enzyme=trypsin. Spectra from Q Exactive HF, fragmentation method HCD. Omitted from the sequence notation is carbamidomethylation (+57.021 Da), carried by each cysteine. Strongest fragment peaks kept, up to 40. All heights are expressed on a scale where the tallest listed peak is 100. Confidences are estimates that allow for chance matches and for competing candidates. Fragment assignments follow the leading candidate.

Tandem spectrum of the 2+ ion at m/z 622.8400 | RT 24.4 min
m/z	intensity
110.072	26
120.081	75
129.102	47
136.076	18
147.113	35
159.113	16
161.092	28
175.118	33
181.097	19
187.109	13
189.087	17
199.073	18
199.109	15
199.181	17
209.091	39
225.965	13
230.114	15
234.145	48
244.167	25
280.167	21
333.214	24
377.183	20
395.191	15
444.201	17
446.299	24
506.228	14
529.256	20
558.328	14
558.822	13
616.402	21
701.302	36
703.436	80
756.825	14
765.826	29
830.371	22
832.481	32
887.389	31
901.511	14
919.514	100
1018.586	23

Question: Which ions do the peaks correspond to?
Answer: y_1 +K at 147.113 | y_2 +S at 234.145 | y_3 +V at 333.214 | y_4 +L at 446.299 | y_6 +GI at 616.402 | y_7 +S at 703.436 | y_8 +E at 832.481 | y_9 +S at 919.514 | y_10 +V at 1018.586 | y_11^2 +P at 558.328 | y_1-H2O at 129.102 | y_9-H2O at 901.511 | b_2-H2O at 209.091 | b_4-H2O at 395.191 | a_2 at 199.109 | int(VS-CO) at 159.113 | int(VS) at 187.109

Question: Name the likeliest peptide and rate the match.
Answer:
1) EPVSESGILVSK (0.99)

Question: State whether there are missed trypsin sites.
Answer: The peptide contains none.

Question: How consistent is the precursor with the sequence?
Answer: We calculate m/z 622.8403, so the error is -0.4 ppm.

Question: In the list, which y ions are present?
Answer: y1, y2, y3, y4, y6, y7, y8, y9, y10 and y11.